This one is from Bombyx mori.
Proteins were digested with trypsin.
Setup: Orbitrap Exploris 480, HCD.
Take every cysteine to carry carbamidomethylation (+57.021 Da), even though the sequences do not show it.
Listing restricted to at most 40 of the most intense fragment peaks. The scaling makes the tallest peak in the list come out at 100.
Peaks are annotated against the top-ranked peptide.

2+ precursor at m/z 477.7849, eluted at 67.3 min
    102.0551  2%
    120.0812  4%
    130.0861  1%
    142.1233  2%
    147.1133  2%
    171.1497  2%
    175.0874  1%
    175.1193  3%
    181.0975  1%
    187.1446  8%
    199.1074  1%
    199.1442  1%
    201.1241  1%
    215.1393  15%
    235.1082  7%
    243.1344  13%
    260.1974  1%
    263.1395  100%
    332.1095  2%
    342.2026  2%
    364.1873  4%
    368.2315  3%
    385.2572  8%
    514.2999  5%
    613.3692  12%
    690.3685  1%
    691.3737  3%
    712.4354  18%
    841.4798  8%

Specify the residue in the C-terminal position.
Arginine, i.e. R.

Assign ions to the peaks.
y1 at 175.1193, y3 at 385.2572, y4 at 514.2999, y5 at 613.3692, y6 at 712.4354, y7 at 841.4798, b2 at 243.1344, b3 at 342.2026, y3-NH3 at 368.2315, a2 at 215.1393, imm(E) at 102.0551

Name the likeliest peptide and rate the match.
IEVVEPLR
Reliability: confident, 99%

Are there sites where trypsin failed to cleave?
None.

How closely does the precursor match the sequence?
Computed m/z 477.7846, giving +0.7 ppm error.

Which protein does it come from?
Peptidase C1A papain C-terminal domain-containing protein (A0A8R1WHM5), residues 446 to 453 (shared; other genes: 2).

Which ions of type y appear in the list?
y1, y3, y4, y5, y6 and y7.